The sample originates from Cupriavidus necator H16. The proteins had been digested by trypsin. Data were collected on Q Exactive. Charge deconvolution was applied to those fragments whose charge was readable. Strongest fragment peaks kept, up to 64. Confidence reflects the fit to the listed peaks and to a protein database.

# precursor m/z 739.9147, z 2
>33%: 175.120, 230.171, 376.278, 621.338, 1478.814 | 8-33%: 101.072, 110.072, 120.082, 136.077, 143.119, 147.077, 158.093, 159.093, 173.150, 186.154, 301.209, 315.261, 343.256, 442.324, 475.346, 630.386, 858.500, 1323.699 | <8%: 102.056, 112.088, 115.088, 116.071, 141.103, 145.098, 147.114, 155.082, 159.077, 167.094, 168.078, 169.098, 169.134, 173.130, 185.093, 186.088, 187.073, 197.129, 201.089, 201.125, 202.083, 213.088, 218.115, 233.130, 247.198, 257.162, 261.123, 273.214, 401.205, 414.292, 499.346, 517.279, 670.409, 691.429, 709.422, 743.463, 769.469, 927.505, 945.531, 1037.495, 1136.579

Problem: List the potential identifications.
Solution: [TMT6plex]-LVGMLDSPYVR (0.99)

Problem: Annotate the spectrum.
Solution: 230.171 whole tag; 621.338 y5; 175.120 y1; 343.256 b1; 136.077 imm. Y; 858.500 b6; 315.261 a1; 442.324 b2; 630.386 b4; 158.093 y1-NH3; 1136.579 y10; 112.088 imm. R-NH3; 945.531 b7; 257.162 y2-NH3; 499.346 b3; 517.279 y4-NH3

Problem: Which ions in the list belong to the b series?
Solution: b1, b2, b3, b4, b6 and b7.

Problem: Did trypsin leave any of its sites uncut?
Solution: None were missed.